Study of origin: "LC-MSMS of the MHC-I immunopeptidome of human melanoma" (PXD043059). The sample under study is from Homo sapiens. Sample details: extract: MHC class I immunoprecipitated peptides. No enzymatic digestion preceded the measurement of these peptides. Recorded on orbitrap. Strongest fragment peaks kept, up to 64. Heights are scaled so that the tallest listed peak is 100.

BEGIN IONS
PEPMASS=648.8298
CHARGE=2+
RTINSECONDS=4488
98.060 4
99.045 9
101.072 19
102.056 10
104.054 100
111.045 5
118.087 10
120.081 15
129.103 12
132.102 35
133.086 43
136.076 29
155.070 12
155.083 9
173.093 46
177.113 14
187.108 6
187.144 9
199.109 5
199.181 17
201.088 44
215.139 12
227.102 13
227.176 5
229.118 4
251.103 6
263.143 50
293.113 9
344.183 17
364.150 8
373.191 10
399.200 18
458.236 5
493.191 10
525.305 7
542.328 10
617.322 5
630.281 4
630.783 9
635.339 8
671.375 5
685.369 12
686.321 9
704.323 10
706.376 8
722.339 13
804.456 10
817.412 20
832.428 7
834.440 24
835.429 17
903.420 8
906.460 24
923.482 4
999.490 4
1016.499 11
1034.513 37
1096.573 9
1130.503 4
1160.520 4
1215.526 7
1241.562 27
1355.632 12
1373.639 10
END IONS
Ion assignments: 101.072: imm Q, 102.056: imm E, 104.054: imm M, 132.102: y1, 136.076: imm Y, 173.093: a2, 187.144: TI-CO internal, 201.088: b2, 215.139: TI internal, 263.143: y2, 293.113: EY internal, 364.150: b3, 373.191: y3-H2O, 493.191: b4, 704.323: b6-H2O, 722.339: b6, 804.456: y7, 817.412: b7-H2O, 835.429: b7, 906.460: b8, 1016.499: b9-H2O, 1034.513: b9, 1096.573: y9
Interpretation: AEYEKTIAQMI
Estimated confidence: 0.99
Mods: none
Elemental formula: C57H93N13O19S
Calculated monoisotopic mass: 1295.6431 Da
Share of listed intensity explained: 57%
Cleavages seen: 8 of 10
Observed mass: 1295.645 Da